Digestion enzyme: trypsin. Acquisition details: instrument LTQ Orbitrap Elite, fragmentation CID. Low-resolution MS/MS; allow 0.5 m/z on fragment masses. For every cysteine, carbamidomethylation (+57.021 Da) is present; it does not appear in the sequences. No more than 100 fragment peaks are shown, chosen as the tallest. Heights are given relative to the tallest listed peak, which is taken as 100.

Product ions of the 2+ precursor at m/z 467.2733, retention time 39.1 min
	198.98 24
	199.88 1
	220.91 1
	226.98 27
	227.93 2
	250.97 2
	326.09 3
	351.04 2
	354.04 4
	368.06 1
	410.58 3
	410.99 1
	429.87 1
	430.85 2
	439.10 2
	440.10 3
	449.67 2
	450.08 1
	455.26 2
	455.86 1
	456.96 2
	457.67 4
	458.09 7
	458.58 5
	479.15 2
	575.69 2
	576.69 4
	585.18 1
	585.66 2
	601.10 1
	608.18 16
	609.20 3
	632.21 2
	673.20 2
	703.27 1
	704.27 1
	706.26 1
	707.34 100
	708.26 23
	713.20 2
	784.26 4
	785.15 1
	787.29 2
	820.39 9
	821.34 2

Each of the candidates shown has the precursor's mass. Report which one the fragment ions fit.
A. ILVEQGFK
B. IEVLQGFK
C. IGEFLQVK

The answer is A. Totals of matched b and y ions: 11 for A, 6 for B and 3 for C.

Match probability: 99%
Explained peaks: 198.98 a2, 226.98 b2, 326.09 b3, 354.04 y6++, 410.58 y7++, 455.26 b4, 458.09 p-H2O++, 479.15 y4, 608.18 y5, 609.20 y5 iso1, 707.34 y6, 708.26 y6 iso1, 820.39 y7, 821.34 y7 iso1